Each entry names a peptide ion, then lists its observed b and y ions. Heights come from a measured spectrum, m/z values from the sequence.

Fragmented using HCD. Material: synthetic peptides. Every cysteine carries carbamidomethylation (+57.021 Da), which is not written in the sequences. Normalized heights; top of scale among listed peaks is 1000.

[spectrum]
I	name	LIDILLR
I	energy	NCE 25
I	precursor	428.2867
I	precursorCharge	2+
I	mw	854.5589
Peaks
	175.119 | 20 <y1>
	227.175 | 170 <b2>
	288.203 | 20 <y2>
	342.202 | 70 <b3>
	371.745 | 10 <y6 2+>
	401.287 | 70 <y3>
	455.286 | 10 <b4>
	514.371 | 100 <y4>
	629.398 | 1000 <y5>
	742.482 | 110 <y6>

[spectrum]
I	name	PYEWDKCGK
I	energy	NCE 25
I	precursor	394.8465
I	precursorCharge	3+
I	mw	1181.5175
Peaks
	147.113 | 50 <y1>
	204.134 | 50 <y2>
	246.634 | 80 <y4 2+>
	261.123 | 110 <b2>
	304.147 | 20 <y5 2+>
	364.165 | 230 <y3>
	390.166 | 120 <b3>
	397.187 | 210 <y6 2+>
	461.708 | 200 <y7 2+>
	490.203 | 10 <b7 2+>
	492.260 | 130 <y4>
	518.713 | 20 <b8 2+>
	543.240 | 1000 <y8 2+>
	576.245 | 30 <b4>
	607.287 | 140 <y5>
	691.272 | 70 <b5>
	793.366 | 270 <y6>
	922.409 | 50 <y7>

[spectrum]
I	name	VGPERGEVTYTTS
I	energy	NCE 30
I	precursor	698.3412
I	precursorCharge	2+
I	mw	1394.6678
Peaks
	106.050 | 20 <y1>
	157.097 | 100 <b2>
	207.098 | 930 <y2>
	308.145 | 250 <y3>
	383.193 | 40 <b4>
	412.717 | 70 <b8 2+>
	463.241 | 290 <b9 2+>
	471.209 | 90 <y4>
	539.294 | 70 <b5>
	544.772 | 180 <b10 2+>
	595.296 | 270 <b11 2+>
	596.315 | 50 <b6>
	645.820 | 110 <b12 2+>
	671.325 | 60 <y6>
	725.358 | 390 <b7>
	824.426 | 540 <b8>
	925.474 | 790 <b9>
	1088.537 | 1000 <b10>
	1189.585 | 520 <b11>

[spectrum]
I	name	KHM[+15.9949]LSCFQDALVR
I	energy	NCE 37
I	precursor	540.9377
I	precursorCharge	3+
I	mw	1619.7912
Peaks
	175.119 | 460 <y1>
	263.644 | 10 <b4 2+>
	266.161 | 110 <b2>
	274.187 | 180 <y2>
	307.160 | 50 <b5 2+>
	387.175 | 100 <b6 2+>
	387.271 | 240 <y3>
	413.197 | 90 <b3>
	458.309 | 830 <y4>
	460.710 | 40 <b7 2+>
	524.739 | 20 <b8 2+>
	526.281 | 80 <b4>
	573.336 | 1000 <y5>
	582.252 | 20 <b9 2+>
	613.313 | 80 <b5>
	674.313 | 20 <b11 2+>
	701.394 | 480 <y6>
	773.343 | 120 <b6>
	848.462 | 160 <y7>
	920.412 | 30 <b7>
	1008.493 | 30 <y8>
	1095.525 | 20 <y9>

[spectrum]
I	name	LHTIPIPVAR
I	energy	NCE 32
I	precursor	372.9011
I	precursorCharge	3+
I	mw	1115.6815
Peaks
	175.119 | 170 <y1>
	221.642 | 180 <y4 2+>
	246.156 | 120 <y2>
	251.150 | 170 <b2>
	345.224 | 190 <y3>
	352.198 | 210 <b3>
	442.277 | 1000 <y4>
	465.282 | 230 <b4>
	555.361 | 60 <y5>
	562.335 | 40 <b5>

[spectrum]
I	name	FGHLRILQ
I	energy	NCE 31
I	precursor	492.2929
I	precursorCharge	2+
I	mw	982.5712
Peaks
	147.076 | 400 <y1>
	205.097 | 50 <b2>
	260.160 | 100 <y2>
	306.174 | 270 <b5 2+>
	342.156 | 300 <b3>
	362.716 | 160 <b6 2+>
	390.248 | 1000 <y6 2+>
	418.759 | 440 <y7 2+>
	419.258 | 340 <b7 2+>
	529.346 | 330 <y4>
	611.341 | 200 <b5>
	642.430 | 830 <y5>
	724.425 | 150 <b6>
	779.489 | 180 <y6>
	836.510 | 200 <y7>
	837.509 | 280 <b7>

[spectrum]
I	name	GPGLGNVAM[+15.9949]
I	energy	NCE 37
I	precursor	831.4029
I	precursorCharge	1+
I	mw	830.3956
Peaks
	155.081 | 566 <b2>
	166.053 | 482 <y1>
	212.103 | 1000 <b3>
	237.090 | 879 <y2>
	325.187 | 530 <b4>
	336.159 | 72 <y3>
	382.208 | 181 <b5>
	496.251 | 157 <b6>
	507.223 | 60 <y5>
	595.320 | 157 <b7>
	666.357 | 60 <b8>
	774.381 | 24 <y8>

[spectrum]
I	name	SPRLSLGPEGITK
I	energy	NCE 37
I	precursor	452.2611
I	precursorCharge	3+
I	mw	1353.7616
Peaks
	147.113 | 320 <y1>
	185.092 | 30 <b2>
	227.642 | 50 <b4 2+>
	248.160 | 650 <y2>
	271.158 | 80 <b5 2+>
	322.684 | 480 <y6 2+>
	341.193 | 220 <b3>
	351.195 | 70 <y7 2+>
	361.245 | 70 <y3>
	418.266 | 530 <y4>
	454.277 | 230 <b4>
	541.309 | 1000 <b5>
	547.309 | 470 <y5>
	634.372 | 20 <y12 2+>
	644.361 | 410 <y6>
	654.393 | 210 <b6>
	701.383 | 320 <y7>
	711.415 | 560 <b7>
	814.467 | 20 <y8>
	994.532 | 20 <b10>

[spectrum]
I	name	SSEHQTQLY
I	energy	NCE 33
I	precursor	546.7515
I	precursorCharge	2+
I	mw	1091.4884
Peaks
	175.071 | 70 <b2>
	182.081 | 1000 <y1>
	285.119 | 10 <b5 2+>
	295.165 | 300 <y2>
	335.643 | 110 <b6 2+>
	399.672 | 140 <b7 2+>
	441.173 | 250 <b4>
	456.215 | 40 <b8 2+>
	569.231 | 450 <b5>
	670.279 | 360 <b6>
	798.338 | 700 <b7>
	911.422 | 170 <b8>

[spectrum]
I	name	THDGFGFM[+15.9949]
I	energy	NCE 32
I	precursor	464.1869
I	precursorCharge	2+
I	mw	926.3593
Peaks
	166.053 | 1000 <y1>
	239.114 | 320 <b2>
	313.122 | 140 <y2>
	354.141 | 100 <b3>
	370.143 | 20 <y3>
	381.664 | 160 <b7 2+>
	411.162 | 70 <b4>
	558.231 | 80 <b5>
	615.252 | 270 <b6>
	762.321 | 110 <b7>

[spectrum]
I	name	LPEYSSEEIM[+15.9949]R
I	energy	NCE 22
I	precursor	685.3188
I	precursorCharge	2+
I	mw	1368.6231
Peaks
	175.119 | 30 <y1>
	211.144 | 90 <b2>
	322.154 | 20 <y2>
	340.187 | 120 <b3>
	435.238 | 30 <y3>
	503.250 | 80 <b4>
	564.281 | 50 <y4>
	580.250 | 30 <y9 2+>
	590.282 | 40 <b5>
	628.777 | 1000 <y10 2+>
	677.314 | 20 <b6>
	693.324 | 50 <y5>
	780.356 | 100 <y6>
	806.357 | 20 <b7>
	867.388 | 210 <y7>
	935.399 | 20 <b8>
	1030.451 | 140 <y8>
	1048.483 | 10 <b9>
	1159.494 | 150 <y9>
	1195.519 | 10 <b10>
	1256.546 | 20 <y10>